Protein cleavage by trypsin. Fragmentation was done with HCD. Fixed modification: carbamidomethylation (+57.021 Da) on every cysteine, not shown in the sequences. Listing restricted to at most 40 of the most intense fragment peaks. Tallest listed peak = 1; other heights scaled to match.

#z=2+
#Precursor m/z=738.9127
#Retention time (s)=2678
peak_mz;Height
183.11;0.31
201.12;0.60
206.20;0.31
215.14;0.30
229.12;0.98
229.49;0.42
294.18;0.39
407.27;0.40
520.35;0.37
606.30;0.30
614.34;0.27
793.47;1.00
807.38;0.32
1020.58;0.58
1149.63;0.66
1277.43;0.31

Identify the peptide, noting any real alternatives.
LDVENICILLFK (0.99)

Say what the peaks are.
- a_2, 201.12
- b_2, 229.12
- y_2, 294.18
- y_3, 407.27
- y_4, 520.35
- y_6, 793.47
- y_8, 1020.58
- y_9, 1149.63

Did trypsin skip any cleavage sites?
None present.

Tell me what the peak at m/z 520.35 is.
That's y_4 at m/z 520.35, in other words the last 4 residues (LLFK), charge 1+.

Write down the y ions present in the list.
y2, y3, y4, y6, y8 and y9.

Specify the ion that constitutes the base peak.
m/z 793.47 is labelled y_6, which refers to the last 6 residues (CILLFK), charge 1+.